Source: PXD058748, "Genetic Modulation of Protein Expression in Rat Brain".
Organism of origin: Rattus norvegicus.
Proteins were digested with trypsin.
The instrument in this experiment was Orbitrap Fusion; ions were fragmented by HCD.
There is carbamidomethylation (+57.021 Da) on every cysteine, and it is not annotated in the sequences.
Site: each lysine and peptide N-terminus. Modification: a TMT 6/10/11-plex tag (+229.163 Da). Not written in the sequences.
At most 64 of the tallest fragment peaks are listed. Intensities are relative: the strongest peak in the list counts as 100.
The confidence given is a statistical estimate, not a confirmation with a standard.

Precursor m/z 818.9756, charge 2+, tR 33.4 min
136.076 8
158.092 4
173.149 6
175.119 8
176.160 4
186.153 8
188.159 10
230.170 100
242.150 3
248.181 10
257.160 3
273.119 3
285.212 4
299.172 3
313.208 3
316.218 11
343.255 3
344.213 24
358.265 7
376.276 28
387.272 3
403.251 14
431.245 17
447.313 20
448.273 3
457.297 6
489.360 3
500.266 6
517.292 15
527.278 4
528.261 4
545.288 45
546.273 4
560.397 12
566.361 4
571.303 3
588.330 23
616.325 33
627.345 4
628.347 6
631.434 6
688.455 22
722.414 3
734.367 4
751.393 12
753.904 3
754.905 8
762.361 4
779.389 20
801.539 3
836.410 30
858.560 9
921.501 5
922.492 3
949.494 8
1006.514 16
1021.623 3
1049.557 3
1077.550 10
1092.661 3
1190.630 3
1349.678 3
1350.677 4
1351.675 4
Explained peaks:
m/z 376.276: y1+ +K
m/z 447.313: y2+ +A
m/z 560.397: y3+ +L
m/z 631.434: y4+ +A
m/z 688.455: y5+ +G
m/z 801.539: y6+ +I
m/z 858.560: y7+ +G
m/z 1021.623: y8+ +Y
m/z 1092.661: y9+ +A
m/z 344.213: b1+ +N
m/z 431.245: b2+ +S
m/z 545.288: b3+ +N
m/z 616.325: b4+ +A
m/z 779.389: b5+ +Y
m/z 836.410: b6+ +G
m/z 949.494: b7+ +I
m/z 1006.514: b8+ +G
m/z 1077.550: b9+ +A
m/z 1190.630: b10+ +L
m/z 358.265: y1-H2O+
m/z 527.278: b3-H2O+
m/z 528.261: b3-NH3+
m/z 762.361: b5-NH3+
m/z 316.218: a1+
m/z 403.251: a2+
m/z 517.292: a3+
m/z 588.330: a4+
m/z 751.393: a5+
m/z 921.501: a7+
m/z 1049.557: a9+
m/z 242.150: int. IGA
m/z 273.119: int. SNA
m/z 299.172: int. GIGA
m/z 136.076: imm. Y
m/z 230.170: whole tag
ID: NSNAYGIGALAK - 0.99
Modified residues: only the fixed ones
Chemical formula: C67[13C]8H123N17[15N]2O21
Mass error: +1.0 ppm
Matched intensity: 80%
Bonds covered: 11 of 11
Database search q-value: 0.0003
Order not shown by the fragments: none